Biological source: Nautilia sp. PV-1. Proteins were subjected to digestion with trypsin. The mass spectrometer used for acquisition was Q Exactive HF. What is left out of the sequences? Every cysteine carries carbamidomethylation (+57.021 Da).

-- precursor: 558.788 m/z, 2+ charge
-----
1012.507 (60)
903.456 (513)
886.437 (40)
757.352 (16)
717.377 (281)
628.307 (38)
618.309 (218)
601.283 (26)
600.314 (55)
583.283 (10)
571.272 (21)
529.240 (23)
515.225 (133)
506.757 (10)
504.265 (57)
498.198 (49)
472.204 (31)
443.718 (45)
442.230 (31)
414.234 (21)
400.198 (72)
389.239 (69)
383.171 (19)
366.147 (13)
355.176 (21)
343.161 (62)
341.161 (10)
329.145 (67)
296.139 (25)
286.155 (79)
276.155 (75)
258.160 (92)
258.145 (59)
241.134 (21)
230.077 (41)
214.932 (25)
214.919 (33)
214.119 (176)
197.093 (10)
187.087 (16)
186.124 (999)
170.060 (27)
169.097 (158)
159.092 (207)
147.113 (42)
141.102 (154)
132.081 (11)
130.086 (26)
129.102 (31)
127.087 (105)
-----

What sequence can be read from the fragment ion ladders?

The 2+ precursor at m/z 558.788 corresponds to a neutral mass of 1115.561 Da.

y series, C-terminal end first, starting from the mass of water plus a proton (19.018):
y1 147.113: +128.095 = K
y2 276.155: +129.042 = E
y3 389.239: +113.084 = L/I
y4 504.265: +115.026 = D
y5 618.309: +114.044 = N
y6 717.377: +99.068 = V
y7 903.456: +186.079 = W
Remaining mass between the last y ion and MH+: 213.11 = possibly G + R, or N + V (order not shown)

We read the b series from the N-terminus, starting from a proton (1.007):
b2 214.119: +213.112 = possibly G + R, or N + V (order not shown)
b3 400.198: +186.079 = W

Together the steps give {213.112}WVNDLEK, with each open stretch written as its mass. Leu and Ile weigh the same, so both are written L.

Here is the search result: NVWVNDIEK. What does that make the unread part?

NV weighs 213.111, for the gap of 213.112.
Its calculated mass is 1115.561 Da, and the precursor gives 1115.561.

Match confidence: 0.99
Fragment matches:
a2: 186.124
y7: 903.456
y6: 717.377
y5: 618.309
imm W: 159.092
b2: 214.119
internal-WVND: 515.225
internal-VW-CO: 258.160
internal-VW: 286.155
y2: 276.155
b3: 400.198
y3: 389.239
internal-VND: 329.145
internal-NDI: 343.161
y2-H2O: 258.145
y4: 504.265
y7-NH3++: 443.718
y1: 147.113
internal-ND: 230.077
y7-NH3: 886.437
internal-VNDI: 442.230
y1-H2O: 129.102
internal-NDIE: 472.204
y5-NH3: 601.283
y1-NH3: 130.086
b3-NH3: 383.171
b2-NH3: 197.093